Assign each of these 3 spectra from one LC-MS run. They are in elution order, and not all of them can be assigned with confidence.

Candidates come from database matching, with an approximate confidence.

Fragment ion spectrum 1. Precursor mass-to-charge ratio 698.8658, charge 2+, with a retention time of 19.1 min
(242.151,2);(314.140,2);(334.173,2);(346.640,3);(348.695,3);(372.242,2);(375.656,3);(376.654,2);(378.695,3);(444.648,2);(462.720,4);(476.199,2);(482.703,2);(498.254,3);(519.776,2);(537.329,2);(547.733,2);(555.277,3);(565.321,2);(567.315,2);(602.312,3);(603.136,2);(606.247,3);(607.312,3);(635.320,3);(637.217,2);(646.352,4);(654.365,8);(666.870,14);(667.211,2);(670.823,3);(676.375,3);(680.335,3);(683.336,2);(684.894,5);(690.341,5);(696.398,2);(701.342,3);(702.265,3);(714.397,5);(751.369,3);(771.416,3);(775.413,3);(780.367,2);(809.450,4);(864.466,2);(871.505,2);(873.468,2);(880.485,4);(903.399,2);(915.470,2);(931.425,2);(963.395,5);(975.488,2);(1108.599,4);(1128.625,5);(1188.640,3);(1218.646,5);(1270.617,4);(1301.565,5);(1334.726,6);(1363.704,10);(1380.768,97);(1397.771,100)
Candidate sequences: no confident match

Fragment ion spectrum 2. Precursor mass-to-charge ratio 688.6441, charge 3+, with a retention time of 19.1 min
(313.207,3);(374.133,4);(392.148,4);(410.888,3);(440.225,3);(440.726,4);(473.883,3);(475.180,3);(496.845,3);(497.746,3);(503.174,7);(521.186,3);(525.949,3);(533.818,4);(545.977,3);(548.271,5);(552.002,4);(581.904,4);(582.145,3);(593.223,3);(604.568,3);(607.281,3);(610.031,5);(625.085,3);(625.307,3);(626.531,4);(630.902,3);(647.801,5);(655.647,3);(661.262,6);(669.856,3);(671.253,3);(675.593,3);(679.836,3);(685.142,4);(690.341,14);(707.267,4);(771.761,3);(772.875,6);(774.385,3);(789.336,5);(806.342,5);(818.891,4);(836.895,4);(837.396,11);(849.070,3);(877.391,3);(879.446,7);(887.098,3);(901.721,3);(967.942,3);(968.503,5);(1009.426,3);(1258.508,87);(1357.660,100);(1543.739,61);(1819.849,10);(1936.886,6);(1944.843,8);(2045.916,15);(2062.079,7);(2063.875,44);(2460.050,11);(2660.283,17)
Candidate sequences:
1) EDFEWVYTDQPHADRR - firm
Molecular formula: C91H126N26O30
Peak annotations: 313.207 y2-H2O; 374.133 b3-H2O; 392.148 b3; 440.225 y7++; 497.746 y8++; 503.174 b4-H2O; 521.186 b4; 548.271 y9++; 707.267 b5; 806.342 b6; 836.895 y13++; 879.446 y7; 967.942 y15++; 1357.660 y11; 1543.739 y12; 1819.849 y14

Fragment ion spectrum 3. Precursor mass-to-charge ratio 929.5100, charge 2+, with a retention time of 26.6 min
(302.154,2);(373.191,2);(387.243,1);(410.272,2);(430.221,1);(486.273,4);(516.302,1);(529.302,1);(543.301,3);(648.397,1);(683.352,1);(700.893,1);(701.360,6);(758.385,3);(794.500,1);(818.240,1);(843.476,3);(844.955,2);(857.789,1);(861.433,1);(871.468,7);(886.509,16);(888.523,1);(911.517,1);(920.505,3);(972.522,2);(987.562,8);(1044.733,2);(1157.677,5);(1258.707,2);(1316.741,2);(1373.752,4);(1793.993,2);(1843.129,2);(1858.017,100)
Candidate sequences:
1) LGMIAGGTGITPM[Oxidation]LQLIR - good
Molecular formula: C81H144N22O23S2
Peak annotations: 302.154 b3; 373.191 internal-GMIA; 486.273 b5; 543.301 b6; 683.352 b8-H2O; 701.360 b8; 758.385 b9; 843.476 a10; 871.468 b10; 886.509 y7; 920.505 parent-H2O++; 972.522 b11; 987.562 y8; 1157.677 y10; 1258.707 y11; 1858.017 parent

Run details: The study's record names Caenorhabditis elegans and Homo sapiens. Conditions of this sample: strain: Flp-In T-REx 293 (HEK293-derived). Proteins were cut into peptides with trypsin. For these measurements the instrument was timsTOF Pro.